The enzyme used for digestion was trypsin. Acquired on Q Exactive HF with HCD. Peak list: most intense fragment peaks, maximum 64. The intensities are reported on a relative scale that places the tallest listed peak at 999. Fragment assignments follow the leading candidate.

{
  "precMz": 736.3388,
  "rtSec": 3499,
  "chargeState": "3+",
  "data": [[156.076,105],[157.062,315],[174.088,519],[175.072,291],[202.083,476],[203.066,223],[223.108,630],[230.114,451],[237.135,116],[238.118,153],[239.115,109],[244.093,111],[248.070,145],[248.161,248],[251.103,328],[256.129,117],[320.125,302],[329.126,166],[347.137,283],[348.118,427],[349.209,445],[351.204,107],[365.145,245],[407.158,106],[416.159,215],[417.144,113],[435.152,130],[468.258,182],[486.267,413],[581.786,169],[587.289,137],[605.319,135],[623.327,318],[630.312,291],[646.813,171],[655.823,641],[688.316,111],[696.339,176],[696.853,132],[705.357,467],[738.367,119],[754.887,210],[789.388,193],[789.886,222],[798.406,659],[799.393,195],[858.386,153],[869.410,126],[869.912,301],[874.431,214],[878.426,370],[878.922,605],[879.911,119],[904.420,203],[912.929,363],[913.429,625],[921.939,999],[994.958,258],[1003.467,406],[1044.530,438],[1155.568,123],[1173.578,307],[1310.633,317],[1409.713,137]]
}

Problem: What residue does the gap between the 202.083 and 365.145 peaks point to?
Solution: The interval measures 163.062 and matches tyrosine (Y), residue mass 163.063.

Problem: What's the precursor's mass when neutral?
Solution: It comes to 2205.995 Da, via (m/z − 1.00728) × 3.

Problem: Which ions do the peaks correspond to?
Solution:
ion	m/z
y2	248.16
y3	349.21
y4	486.27
y5	623.33
y7	874.43
y9	1044.53
y10	1173.58
y10(2+)	587.29
y11	1310.63
y11(2+)	655.82
y12	1409.71
y12(2+)	705.36
y13(2+)	754.89
y14(2+)	798.41
y15(2+)	878.43
y16(2+)	921.94
y17(2+)	1003.47
b2	202.08
b3	365.15
y4-H2O	468.26
y5-H2O	605.32
y10-H2O	1155.57
y11-H2O(2+)	646.81
y12-H2O(2+)	696.34
y12-NH3(2+)	696.85
y14-H2O(2+)	789.39
y14-NH3(2+)	789.89
y15-H2O(2+)	869.41
y15-NH3(2+)	869.91
y16-H2O(2+)	912.93
y16-NH3(2+)	913.43
y17-NH3(2+)	994.96
b3-H2O	347.14
b3-NH3	348.12
b4-NH3	435.15
a2	174.09
internal-SY-CO	223.11
internal-VH	237.14
internal-HT	239.12
internal-SC(cam)	248.07
internal-SY	251.10
y15(2+)+i	878.92

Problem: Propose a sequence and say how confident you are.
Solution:
#1 NSYSC(cam)SVVHEGLHNHHTTK [99%]

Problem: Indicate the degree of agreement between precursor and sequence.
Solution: Taking 736.3397 as the calculated m/z, the error equals -1.3 ppm.

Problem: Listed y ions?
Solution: y2, y3, y4, y5, y7, y9, y10, y11, y12, y13, y14, y15, y16 and y17.

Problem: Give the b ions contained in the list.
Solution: b2 and b3.